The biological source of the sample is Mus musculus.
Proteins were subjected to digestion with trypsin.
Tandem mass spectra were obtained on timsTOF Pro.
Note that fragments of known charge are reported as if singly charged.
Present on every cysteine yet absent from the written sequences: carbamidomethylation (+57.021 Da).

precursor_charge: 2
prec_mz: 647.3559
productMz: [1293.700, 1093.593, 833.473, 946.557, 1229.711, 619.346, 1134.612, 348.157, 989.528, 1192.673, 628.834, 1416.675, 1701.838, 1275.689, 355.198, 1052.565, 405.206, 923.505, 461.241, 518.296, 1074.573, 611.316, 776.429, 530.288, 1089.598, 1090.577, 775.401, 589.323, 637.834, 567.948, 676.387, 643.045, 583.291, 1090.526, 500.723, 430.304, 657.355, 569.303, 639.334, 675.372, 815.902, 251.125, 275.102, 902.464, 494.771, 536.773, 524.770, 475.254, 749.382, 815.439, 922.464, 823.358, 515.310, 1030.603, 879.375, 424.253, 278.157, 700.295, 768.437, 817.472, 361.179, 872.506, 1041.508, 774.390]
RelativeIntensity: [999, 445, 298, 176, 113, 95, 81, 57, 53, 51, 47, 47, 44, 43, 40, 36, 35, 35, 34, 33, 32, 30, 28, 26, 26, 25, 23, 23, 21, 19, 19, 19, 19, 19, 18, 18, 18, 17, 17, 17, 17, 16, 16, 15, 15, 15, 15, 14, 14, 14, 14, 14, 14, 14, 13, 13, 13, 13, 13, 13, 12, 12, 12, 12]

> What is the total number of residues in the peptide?
It has 10 residues.

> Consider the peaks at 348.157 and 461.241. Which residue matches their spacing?
gap=113.084; residue=leucine or isoleucine (L/I); residue mass=113.084

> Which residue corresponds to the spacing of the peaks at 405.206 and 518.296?
The gap amounts to 113.090; the matching residue is leucine or isoleucine (L/I) at residue mass 113.084.

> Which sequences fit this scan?
1) TVM[+15.9949]IK[+86.0368]TIETR (strong)

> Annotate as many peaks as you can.
348.157 b3
405.206 y3
461.241 b4
518.296 y4
619.346 y5
657.355 b5-H2O
675.372 b5
776.429 b6
833.473 y6
946.557 y7
1093.593 y8
1192.673 y9
1293.700 parent

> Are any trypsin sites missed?
No.

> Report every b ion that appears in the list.
b3, b4, b5 and b6.